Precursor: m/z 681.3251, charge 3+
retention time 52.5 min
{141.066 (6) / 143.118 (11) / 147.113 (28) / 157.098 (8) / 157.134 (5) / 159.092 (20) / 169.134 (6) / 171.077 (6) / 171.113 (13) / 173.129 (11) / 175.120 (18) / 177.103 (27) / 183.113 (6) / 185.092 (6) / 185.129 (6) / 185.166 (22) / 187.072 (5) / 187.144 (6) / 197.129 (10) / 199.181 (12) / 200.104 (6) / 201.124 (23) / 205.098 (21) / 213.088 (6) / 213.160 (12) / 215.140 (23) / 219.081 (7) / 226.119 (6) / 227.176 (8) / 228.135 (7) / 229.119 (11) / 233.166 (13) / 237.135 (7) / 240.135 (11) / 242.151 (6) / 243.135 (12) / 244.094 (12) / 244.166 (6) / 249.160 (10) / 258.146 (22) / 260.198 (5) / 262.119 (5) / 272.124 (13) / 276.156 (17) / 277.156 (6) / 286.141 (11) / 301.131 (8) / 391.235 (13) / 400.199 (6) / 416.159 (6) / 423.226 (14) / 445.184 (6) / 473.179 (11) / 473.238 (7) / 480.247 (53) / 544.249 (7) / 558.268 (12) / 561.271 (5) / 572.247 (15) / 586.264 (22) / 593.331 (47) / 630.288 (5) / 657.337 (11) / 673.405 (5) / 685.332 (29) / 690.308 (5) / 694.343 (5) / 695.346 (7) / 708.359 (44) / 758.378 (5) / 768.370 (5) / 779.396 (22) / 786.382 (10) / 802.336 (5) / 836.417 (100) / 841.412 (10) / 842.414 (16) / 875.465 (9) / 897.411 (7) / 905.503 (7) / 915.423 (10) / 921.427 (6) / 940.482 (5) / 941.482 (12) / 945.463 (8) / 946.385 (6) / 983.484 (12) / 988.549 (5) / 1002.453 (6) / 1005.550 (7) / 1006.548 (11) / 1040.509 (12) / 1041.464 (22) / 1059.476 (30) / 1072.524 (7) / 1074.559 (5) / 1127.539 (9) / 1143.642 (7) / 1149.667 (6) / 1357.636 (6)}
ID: LGDYHVTESGFGADIGFEK - near certain, 99%
PTMs: none
Formula: C92H132N22O31
Calculated monoisotopic mass: 2040.9429 Da
Intensity explained: 59%
Measured neutral mass: 2040.953 Da
Residues the ladder does not order: L1-G2, Y4-H5
Peaks accounted for: {"a2": 143.118, "y1": 147.113, "b2": 171.113, "int(VT-CO)": 173.129, "int(GF-CO)": 177.103, "int(VT-H2O)": 183.113, "int(AD)": 187.072, "int(VT)": 201.124, "int(GF)": 205.098, "int(DI)": 229.119, "int(HV)": 237.135, "int(GAD)": 244.094, "a3": 258.146, "int(GFG)": 262.119, "y2": 276.156, "b3": 286.141, "int(YH)": 301.131, "int(YHV)": 400.199, "int(DYH)": 416.159, "y3": 423.226, "int(GDYH)": 473.179, "y4": 480.247, "a5": 558.268, "b5": 586.264, "y5": 593.331, "a6": 657.337, "b6": 685.332, "y6": 708.359, "b7-H2O": 768.370, "y7": 779.396, "b7": 786.382, "y8": 836.417, "b8-H2O": 897.411, "b8": 915.423, "y9": 983.484, "b9": 1002.453, "y10": 1040.509, "b10-H2O": 1041.464, "b10": 1059.476, "y11": 1127.539, "y13": 1357.636}

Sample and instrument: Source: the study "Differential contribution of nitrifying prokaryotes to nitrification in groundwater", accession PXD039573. The sample: material: groundwater filter biomass (0.2 µm); setting: karstic carbonate rock aquifer groundwater; extract: phenol-chloroform protein extract, in-gel tryptic digest. Peptides were generated by digestion with trypsin. How were the spectra acquired? On Q Exactive HF, using HCD.